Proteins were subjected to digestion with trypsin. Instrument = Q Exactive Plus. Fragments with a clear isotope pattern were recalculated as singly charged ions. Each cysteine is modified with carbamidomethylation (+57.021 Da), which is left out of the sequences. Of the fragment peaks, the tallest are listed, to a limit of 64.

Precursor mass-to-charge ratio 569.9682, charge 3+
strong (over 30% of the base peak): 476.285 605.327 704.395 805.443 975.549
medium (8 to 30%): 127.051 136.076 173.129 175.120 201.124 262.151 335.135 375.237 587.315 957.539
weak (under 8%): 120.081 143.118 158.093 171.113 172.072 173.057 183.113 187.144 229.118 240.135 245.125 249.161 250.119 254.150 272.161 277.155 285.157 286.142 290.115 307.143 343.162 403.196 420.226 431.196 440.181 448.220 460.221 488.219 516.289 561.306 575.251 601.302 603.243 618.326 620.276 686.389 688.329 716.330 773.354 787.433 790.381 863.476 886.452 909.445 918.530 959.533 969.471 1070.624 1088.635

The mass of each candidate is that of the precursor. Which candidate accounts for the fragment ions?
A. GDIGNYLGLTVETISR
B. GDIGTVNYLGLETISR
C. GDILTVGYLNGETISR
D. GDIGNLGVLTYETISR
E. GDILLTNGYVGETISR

A (GDIGNYLGLTVETISR). Matched b and y ions by option: 15 for A, 8 for B, 7 for C, 8 for D and 7 for E.

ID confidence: 99%
Ions assigned:
175.120,y1
262.151,y2
375.237,y3
476.285,y4
605.327,y5
704.395,y6
805.443,y7
918.530,y8
975.549,y9
1088.635,y10
173.057,b2
286.142,b3
343.162,b4
620.276,b6
790.381,b8
158.093,y1-NH3
245.125,y2-NH3
587.315,y5-H2O
686.389,y6-H2O
787.433,y7-H2O
957.539,y9-H2O
1070.624,y10-H2O
440.181,b5-NH3
603.243,b6-NH3
716.330,b7-NH3
773.354,b8-NH3
143.118,internal IG-CO
171.113,internal IG
172.072,internal GN
173.129,internal TV-CO
183.113,internal TV-H2O
201.124,internal TV
229.118,internal DI
249.161,internal YL-CO
254.150,internal GLT-H2O
272.161,internal GLT
277.155,internal YL
285.157,internal IGN
335.135,internal GNY
448.220,internal IGNY
136.076,imm(Y)